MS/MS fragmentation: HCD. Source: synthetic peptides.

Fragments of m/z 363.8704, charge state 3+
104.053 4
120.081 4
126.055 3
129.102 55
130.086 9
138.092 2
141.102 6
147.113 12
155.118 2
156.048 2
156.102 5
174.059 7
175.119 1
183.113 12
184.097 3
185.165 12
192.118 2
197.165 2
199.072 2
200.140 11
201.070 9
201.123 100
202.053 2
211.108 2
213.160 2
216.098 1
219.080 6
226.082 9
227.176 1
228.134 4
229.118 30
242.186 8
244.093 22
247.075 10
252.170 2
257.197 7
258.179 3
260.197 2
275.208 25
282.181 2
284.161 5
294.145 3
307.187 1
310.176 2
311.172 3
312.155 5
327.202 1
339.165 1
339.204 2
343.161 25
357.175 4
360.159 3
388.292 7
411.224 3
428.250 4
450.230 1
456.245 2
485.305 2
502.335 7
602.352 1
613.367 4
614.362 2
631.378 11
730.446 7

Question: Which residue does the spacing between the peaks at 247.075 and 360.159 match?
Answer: Observed difference: 113.084. Matching residue: leucine or isoleucine (L/I). Residue mass: 113.084.

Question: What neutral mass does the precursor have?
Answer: 1088.589 Da, where the mass equals 3 times (m/z − 1.00728).

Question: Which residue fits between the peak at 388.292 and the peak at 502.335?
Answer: Gap: 114.043 | Match: asparagine (N) | Residue mass: 114.043

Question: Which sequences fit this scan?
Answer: MDLVENIKK
Confidence in the match: confident, 99%

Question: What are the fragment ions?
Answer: 104.053 = imm. M, 129.102 = y1-18, 130.086 = y1-17, 147.113 = y1, 219.080 = a2, 247.075 = b2, 257.197 = y2-18, 258.179 = y2-17, 275.208 = y2, 307.187 = y5-18^2, 339.165 = internal ENI-18, 343.161 = internal VEN, 357.175 = internal ENI, 360.159 = b3, 388.292 = y3, 456.245 = internal LVEN, 485.305 = y4-17, 502.335 = y4, 613.367 = y5-18, 631.378 = y5, 730.446 = y6